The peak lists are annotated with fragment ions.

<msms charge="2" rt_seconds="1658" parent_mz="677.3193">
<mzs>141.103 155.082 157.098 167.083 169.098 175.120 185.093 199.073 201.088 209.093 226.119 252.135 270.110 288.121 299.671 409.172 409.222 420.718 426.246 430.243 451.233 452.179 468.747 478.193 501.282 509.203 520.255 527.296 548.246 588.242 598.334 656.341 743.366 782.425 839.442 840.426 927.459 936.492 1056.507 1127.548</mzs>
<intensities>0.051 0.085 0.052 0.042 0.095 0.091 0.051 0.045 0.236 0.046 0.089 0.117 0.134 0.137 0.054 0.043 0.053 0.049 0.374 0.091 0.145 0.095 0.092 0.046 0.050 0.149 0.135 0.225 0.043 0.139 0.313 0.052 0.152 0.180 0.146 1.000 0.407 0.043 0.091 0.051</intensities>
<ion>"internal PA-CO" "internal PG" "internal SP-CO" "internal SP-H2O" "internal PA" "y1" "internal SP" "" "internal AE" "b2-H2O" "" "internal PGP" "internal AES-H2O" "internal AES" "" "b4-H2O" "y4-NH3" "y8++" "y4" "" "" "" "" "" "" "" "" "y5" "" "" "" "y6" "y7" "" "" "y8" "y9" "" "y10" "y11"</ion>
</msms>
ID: EPAESPSETPGPR (0.99)
Molecular formula: C56H88N16O23 | Theoretical neutral mass: 1352.6208 Da | Precursor mass error: +2.4 ppm | Share of listed intensity explained: 66% | Backbone bonds with an ion: 9 of 12 | Protein: Opioid growth factor receptor (OGFR, Q9NZT2) | Measured neutral mass: 1352.624 Da | Stretches of unproven order: E1-P2, P10-P12

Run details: Sample source (organism): Homo sapiens. Fragmentation was done with HCD.